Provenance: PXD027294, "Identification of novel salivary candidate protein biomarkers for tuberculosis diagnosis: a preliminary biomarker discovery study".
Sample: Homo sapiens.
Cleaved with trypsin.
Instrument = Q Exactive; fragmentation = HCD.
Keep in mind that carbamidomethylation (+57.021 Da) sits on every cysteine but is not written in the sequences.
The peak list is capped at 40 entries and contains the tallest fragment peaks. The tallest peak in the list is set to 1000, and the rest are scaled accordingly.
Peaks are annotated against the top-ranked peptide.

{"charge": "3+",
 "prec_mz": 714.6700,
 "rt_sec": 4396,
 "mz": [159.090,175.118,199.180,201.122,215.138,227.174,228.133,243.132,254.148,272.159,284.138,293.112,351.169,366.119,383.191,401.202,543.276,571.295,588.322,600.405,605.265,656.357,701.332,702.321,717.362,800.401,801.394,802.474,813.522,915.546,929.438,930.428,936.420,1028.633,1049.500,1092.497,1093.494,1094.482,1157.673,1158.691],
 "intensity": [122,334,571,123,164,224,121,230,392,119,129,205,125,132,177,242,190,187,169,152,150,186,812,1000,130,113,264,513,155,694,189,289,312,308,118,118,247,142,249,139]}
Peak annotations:
- 175.118: y1
- 605.265: y4
- 702.321: y5
- 801.394: y6
- 401.202: y6²⁺
- 930.428: y7
- 1093.494: y8
- 936.420: b7
- 1049.500: b8
- 159.090: Imm-W
Proposed peptide: K(carb)QLCSFEIYEVPWEDR, very low
Measured neutral mass: 2140.988 Da